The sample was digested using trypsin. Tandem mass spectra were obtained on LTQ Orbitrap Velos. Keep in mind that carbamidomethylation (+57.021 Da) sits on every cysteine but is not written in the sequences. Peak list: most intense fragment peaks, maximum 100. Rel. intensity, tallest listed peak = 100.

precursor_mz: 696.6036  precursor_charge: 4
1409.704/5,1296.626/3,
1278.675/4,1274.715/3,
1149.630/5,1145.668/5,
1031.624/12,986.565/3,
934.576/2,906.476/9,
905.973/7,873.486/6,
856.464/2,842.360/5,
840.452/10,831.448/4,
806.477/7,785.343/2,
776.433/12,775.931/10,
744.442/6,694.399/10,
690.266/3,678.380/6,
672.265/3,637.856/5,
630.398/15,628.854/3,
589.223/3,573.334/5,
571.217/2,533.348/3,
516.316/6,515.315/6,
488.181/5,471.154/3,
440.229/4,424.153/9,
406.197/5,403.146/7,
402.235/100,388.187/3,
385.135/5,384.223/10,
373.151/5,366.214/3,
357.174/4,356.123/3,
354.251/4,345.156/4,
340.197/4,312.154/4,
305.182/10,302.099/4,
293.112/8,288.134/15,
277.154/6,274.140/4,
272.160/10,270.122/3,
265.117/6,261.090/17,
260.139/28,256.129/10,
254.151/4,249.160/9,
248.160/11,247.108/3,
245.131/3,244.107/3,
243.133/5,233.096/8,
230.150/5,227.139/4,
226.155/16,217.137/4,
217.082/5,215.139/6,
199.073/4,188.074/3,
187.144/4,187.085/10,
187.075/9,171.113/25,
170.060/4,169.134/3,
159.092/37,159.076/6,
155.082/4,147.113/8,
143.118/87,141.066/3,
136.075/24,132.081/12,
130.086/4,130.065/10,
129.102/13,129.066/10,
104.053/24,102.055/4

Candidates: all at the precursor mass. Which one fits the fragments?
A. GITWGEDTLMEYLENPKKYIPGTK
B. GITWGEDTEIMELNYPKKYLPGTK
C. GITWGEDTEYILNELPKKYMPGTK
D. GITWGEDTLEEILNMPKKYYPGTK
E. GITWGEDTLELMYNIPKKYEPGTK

Choose A, GITWGEDTLMEYLENPKKYIPGTK.

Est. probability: 99%
Matched peaks: 147.113 [y_1]; 248.160 [y_2]; 305.182 [y_3]; 402.235 [y_4]; 515.315 [y_5]; 678.380 [y_6]; 806.477 [y_7]; 934.576 [y_8]; 1031.624 [y_9]; 516.316 [y_9++]; 1145.668 [y_10]; 573.334 [y_10++]; 1274.715 [y_11]; 637.856 [y_11++]; 694.399 [y_12++]; 775.931 [y_13++]; 840.452 [y_14++]; 905.973 [y_15++]; 171.113 [b_2]; 272.160 [b_3]; 129.102 [y_1-H2O]; 130.086 [y_1-NH3]; 230.150 [y_2-H2O]; 384.223 [y_4-H2O]; 249.160 [y_5-H2O++]; 628.854 [y_11-H2O++]; 831.448 [y_14-H2O++]; 254.151 [b_3-H2O]; 440.229 [b_4-H2O]; 842.360 [b_8-H2O]; 143.118 [a_2]; 141.066 [internal-GT-H2O]; 155.082 [internal-PG]; 159.076 [internal-GT]; 187.144 [internal-IT-CO]; 199.073 [internal-DT-H2O]; 215.139 [internal-IT]; 217.082 [internal-DT]; 217.137 [internal-LM-CO]; 226.155 [internal-PK]; 233.096 [internal-ME-CO]; 243.133 [internal-LE]; 244.107 [internal-WG]; 245.131 [internal-LM]; 256.129 [internal-PGT]; 260.139 [internal-TW-CO]; 261.090 [internal-ME]; 265.117 [internal-EY-CO]; 270.122 [internal-TW-H2O]; 277.154 [internal-YL]; 288.134 [internal-TW]; 293.112 [internal-EY]; 302.099 [internal-GED]; 340.197 [internal-NPK]; 345.156 [internal-TWG]; 354.251 [internal-PKK]; 357.174 [internal-LEN]; 373.151 [internal-WGE]; 388.187 [internal-EYL-H2O]; 403.146 [internal-GEDT]; 406.197 [internal-EYL]; 424.153 [internal-MEY]; 533.348 [internal-KKYI]; 630.398 [internal-PKKYI]; 102.055 [Imm-E]; 104.053 [Imm-M]; 136.075 [Imm-Y]; 159.092 [Imm-W]; 776.433 [y_13++ isotope]; 906.476 [y_15++ isotope]